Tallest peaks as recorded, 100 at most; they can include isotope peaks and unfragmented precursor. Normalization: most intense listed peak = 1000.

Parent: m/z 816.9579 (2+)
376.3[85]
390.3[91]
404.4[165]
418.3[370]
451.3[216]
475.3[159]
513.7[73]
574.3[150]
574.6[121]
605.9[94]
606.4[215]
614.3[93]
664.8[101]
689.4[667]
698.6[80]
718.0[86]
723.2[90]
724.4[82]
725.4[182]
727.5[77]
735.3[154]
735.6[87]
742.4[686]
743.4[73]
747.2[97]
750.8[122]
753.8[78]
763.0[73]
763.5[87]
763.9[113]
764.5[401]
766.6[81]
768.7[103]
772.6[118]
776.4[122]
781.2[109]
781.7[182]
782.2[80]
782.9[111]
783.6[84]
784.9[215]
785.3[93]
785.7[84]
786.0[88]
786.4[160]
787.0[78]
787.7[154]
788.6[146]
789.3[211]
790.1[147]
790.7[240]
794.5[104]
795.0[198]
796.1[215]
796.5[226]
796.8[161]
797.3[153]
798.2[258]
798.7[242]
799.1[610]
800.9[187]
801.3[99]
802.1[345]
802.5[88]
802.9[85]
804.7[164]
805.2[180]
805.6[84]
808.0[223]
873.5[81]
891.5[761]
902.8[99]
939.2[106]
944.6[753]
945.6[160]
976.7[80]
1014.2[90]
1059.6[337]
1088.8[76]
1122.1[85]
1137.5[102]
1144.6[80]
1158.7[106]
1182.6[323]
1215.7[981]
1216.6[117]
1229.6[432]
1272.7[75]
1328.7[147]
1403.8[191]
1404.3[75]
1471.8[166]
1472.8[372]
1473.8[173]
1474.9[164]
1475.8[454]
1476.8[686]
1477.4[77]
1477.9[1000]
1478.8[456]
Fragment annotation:
y1 +K(tmtpro) 451.3
y2 +Y 614.3
y3 +Q 742.4
y5 +SD 944.6
y6 +D 1059.6
y7 +V 1158.7
y8 +G 1215.7
b1 +(tmtpro)-I 418.3
b2 +G 475.3
b3 +V 574.3
b4 +D 689.4
b5 +S 776.4
b6 +D 891.5
b8 +QY 1182.6
y3-NH3 725.4
b6-H2O 873.5
a1 390.3
precursor-H2O^2+ 808.0
y3 isotope 743.4
y5 isotope 945.6
y8 isotope 1216.6
Shortlist:
1. (tmtpro)-IGVDSDQYK(tmtpro), probability 99%
Chemical formula: C60[13C]14H119N13[15N]4O23
Mass error: -0.2 ppm
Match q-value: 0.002
Specificity: one end was not made by the enzyme
Order not fixed by the main ion series: none

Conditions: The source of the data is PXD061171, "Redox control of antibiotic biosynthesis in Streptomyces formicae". The sample was obtained from Streptomyces formicae. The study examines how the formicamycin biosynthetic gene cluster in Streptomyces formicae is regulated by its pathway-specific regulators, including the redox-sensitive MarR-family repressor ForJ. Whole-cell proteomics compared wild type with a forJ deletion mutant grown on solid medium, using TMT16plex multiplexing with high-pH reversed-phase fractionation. The sample: material: whole-cell biomass; medium: SFM agar; time: 5 days growth. Digestion was done with trypsin. Which instrument and fragmentation? Orbitrap Eclipse and CID. Fragment tolerance: 0.5 m/z.